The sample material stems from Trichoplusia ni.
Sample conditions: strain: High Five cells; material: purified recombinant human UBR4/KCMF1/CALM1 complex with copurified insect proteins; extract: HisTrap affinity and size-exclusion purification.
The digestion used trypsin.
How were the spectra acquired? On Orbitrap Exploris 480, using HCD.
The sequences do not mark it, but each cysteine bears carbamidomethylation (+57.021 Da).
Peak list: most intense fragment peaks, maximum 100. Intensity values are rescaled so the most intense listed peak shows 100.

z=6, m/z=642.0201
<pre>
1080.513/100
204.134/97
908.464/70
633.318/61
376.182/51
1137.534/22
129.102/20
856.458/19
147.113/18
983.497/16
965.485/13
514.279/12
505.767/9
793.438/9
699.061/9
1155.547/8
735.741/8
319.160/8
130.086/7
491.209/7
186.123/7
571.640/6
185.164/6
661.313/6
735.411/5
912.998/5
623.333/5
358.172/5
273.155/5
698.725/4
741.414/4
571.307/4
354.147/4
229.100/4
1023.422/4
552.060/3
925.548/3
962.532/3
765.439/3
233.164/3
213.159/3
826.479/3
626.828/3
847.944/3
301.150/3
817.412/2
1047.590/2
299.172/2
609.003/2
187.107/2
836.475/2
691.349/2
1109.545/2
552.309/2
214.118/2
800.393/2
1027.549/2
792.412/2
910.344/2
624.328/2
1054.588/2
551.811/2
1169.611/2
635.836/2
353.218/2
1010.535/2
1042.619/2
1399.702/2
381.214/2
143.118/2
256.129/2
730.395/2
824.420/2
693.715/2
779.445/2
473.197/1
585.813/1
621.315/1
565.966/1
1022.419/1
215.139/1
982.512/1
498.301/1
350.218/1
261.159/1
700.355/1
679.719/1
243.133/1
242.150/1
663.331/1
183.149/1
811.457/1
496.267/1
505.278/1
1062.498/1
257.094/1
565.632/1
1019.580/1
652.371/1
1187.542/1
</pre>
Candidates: {"VIERIGGTVEDTELIQGLVIPHRASNVNGPHRIEK": "probable"}
Calculated monoisotopic mass: 3846.0864 Da
Error: -2.5 ppm
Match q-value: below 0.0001
Observed mass: 3846.077 Da
Matched peaks: 129.102 -> y1-H2O | 856.458 -> y15(2+) | 147.113 -> y1 | 699.061 -> y19(3+)+i | 130.086 -> y1-NH3 | 571.640 -> y15(3+)+i | 185.164 -> a2 | 912.998 -> y16(2+) | 698.725 -> y19(3+) | 741.414 -> y20(3+) | 571.307 -> y15(3+) | 925.548 -> b9 | 962.532 -> b18(2+) | 213.159 -> b2 | 826.479 -> b8 | 626.828 -> b12-H2O(2+) | 847.944 -> y15-NH3(2+) | 1047.590 -> y19(2+) | 609.003 -> y16(3+) | 836.475 -> y7 | 691.349 -> b13-H2O(2+) | 1054.588 -> b10 | 1169.611 -> b11 | 635.836 -> b12(2+) | 1399.702 -> b13 | 730.395 -> y13-H2O(2+) | 779.445 -> y6 | 498.301 -> b4 | 700.355 -> b13(2+) | 679.719 -> y18(3+)